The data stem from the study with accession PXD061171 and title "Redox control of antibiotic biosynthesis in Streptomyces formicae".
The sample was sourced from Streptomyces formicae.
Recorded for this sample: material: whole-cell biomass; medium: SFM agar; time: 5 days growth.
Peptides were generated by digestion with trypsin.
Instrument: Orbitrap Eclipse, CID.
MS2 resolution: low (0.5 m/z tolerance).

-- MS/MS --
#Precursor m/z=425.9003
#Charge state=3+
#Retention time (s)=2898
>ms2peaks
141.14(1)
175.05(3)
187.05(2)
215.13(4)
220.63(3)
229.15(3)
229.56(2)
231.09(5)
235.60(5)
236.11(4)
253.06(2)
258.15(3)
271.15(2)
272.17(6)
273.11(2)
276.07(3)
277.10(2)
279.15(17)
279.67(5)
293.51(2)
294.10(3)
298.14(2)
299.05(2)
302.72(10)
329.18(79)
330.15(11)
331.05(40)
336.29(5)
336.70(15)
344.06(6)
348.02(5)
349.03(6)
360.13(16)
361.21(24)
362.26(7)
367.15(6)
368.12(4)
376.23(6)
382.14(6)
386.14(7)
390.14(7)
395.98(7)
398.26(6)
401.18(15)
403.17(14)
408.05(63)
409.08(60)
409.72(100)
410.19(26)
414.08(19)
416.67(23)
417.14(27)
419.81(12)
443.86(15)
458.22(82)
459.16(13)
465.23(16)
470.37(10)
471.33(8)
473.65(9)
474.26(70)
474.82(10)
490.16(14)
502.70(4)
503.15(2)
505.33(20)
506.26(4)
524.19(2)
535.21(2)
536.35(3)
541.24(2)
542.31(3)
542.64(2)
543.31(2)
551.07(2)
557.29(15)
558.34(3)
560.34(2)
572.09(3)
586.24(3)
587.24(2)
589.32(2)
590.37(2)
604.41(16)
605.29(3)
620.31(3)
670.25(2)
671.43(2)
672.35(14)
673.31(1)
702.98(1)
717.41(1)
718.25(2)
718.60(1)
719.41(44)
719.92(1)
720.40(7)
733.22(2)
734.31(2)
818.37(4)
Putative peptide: [TMTpro]-AEVDVEGPR (0.99)
PTMs: a TMTpro tag on the N-terminus; Molecular formula: C48[13C]7H91N13[15N]2O19; Source protein: Aminopeptidase N (KY5_2765, A0A291Q8I6); Residues: 512-520; Organism: Streptomyces formicae; Order not fixed by the main ion series: none
Peaks accounted for: {"y_1": 175.05, "y_2": 272.17, "y_3": 329.18, "y_4": 458.22, "y_5": 557.29, "y_5^2": 279.15, "y_6": 672.35, "y_6^2": 336.70, "b_1": 376.23, "b_2": 505.33, "b_3": 604.41, "b_3^2": 302.72, "b_4": 719.41, "b_4^2": 360.13, "b_5^2": 409.72, "b_6^2": 474.26, "b_6-H2O^2": 465.23, "y_4 M+1": 459.16, "b_2 M+1": 506.26, "y_5 M+1": 558.34, "b_3 M+1": 605.29, "y_6 M+1": 673.31}